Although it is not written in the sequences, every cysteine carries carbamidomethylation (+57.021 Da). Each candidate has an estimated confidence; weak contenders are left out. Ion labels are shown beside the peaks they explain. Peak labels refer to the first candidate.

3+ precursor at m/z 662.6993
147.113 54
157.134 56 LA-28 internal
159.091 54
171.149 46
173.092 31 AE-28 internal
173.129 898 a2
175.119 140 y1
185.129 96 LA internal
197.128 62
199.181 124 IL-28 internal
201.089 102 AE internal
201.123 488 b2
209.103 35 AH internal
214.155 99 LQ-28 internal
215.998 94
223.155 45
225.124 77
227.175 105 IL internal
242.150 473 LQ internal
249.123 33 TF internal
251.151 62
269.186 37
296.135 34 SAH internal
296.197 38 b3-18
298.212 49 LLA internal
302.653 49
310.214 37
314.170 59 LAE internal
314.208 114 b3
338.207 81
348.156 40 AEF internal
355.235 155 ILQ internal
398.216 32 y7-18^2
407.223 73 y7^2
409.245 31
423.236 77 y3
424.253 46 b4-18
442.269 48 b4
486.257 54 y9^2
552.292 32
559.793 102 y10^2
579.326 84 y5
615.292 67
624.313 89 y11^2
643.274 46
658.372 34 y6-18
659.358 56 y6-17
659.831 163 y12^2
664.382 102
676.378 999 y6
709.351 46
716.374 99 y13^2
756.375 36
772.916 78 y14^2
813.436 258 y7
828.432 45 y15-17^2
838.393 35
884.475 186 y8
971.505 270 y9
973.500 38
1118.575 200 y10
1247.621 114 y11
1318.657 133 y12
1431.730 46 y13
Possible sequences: {"SILQLLAEFSAHPGVTFR": "very strong, 99%"}
Modifications: none
Mass error: +1.3 ppm
Share of listed intensity explained: 85%
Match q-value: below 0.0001
Taxon: Echinococcus multilocularis
Order not fixed by the main ion series: S1-I2, G14-V15, T16-F17

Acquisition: Sample from Echinococcus multilocularis. Sample details: material: metacestode vesicle tissue; method: nanoLC C18, Q Exactive, data-dependent label-free. Protein cleavage by trypsin. Frag. method: HCD.